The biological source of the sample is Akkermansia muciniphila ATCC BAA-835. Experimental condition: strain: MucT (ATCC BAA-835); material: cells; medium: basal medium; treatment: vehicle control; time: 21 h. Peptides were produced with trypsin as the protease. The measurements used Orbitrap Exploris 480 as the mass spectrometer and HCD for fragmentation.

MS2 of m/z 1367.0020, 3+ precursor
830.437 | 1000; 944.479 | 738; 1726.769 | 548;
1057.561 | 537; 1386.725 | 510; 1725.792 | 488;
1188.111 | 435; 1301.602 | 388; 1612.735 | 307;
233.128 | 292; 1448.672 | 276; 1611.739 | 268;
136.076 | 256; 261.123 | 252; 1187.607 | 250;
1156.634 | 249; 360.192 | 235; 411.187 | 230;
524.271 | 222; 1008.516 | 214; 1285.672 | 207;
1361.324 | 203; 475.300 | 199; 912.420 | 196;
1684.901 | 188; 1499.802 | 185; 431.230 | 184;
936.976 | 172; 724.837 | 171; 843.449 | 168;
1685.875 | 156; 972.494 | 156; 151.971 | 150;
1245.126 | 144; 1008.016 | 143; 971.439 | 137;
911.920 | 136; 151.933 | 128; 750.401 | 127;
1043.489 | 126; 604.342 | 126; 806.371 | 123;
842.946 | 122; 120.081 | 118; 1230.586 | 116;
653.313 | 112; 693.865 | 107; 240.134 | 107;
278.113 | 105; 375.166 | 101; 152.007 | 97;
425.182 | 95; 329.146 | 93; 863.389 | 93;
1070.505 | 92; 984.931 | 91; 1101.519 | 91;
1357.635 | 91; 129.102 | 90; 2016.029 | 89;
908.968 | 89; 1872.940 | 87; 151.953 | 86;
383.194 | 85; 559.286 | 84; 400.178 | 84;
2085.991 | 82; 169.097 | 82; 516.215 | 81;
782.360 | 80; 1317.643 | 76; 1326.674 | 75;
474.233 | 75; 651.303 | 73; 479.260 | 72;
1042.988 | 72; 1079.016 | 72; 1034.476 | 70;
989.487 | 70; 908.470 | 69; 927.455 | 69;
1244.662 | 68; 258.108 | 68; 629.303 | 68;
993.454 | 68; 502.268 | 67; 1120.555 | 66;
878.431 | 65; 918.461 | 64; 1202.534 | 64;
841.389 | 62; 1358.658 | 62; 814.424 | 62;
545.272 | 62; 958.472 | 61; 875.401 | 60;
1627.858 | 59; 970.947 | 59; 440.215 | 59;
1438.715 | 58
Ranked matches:
1. [-17.0265]-QGELLEEYREAFYNPYVAAGMGQITEVINPEETRAK	99%
Mods: cyclisation to pyroglutamate on the N-terminus
Matched intensity: 77%
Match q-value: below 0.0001
Protein match: Carboxyl transferase (Amuc_0201, B2UM96)
Protein positions: 461-496
Species: Akkermansia muciniphila
Precursor neutral mass: 4097.984 Da
Order not fixed by the main ion series: Q1-L4, Y8-R9, E10-A11, P30-E31, T33-K36
Labelled peaks: imm(F) at 120.08; y1-H2O at 129.10; imm(Y) at 136.08; internal-PY-CO at 233.13; internal-PY at 261.12; internal-YN at 278.11; internal-PYV at 360.19; internal-YNP at 375.17; a4 at 383.19; b4 at 411.19; internal-FYN at 425.18; internal-PYVA at 431.23; internal-NPYV at 474.23; y4 at 475.30; internal-PYVAA at 502.27; b5 at 524.27; internal-PYVAAG at 559.29; y5 at 604.34; b11^2+ at 651.30; b6 at 653.31; y12^2+ at 693.87; b12^2+ at 724.84; y13^2+ at 750.40; b7 at 782.36; b13^2+ at 806.37; y7 at 830.44; y15^2+ at 842.95; y15^2+ isotope at 843.45; b14^2+ at 863.39; y16^2+ at 908.47; y16^2+ isotope at 908.97; b15^2+ at 911.92; b15^2+ isotope at 912.42; y8-NH3 at 927.46; y17^2+ at 936.98; y8 at 944.48; y18^2+ at 972.49; b16-NH3^2+ at 984.93; b16^2+ at 993.45; y19^2+ at 1008.02; y19^2+ isotope at 1008.52; b17-NH3^2+ at 1034.48; b17^2+ at 1042.99; b17^2+ isotope at 1043.49; y9 at 1057.56; b9 at 1101.52; y10 at 1156.63; y22^2+ at 1187.61; y22^2+ isotope at 1188.11; y11 at 1285.67; b11 at 1301.60; y24-NH3^2+ at 1317.64; p-NH3^3+ at 1361.32; y12 at 1386.73; b12 at 1448.67; y13 at 1499.80; b13 at 1611.74; b13 isotope at 1612.74; y14 at 1627.86; y15 at 1684.90; b14 at 1725.79; y17 at 1872.94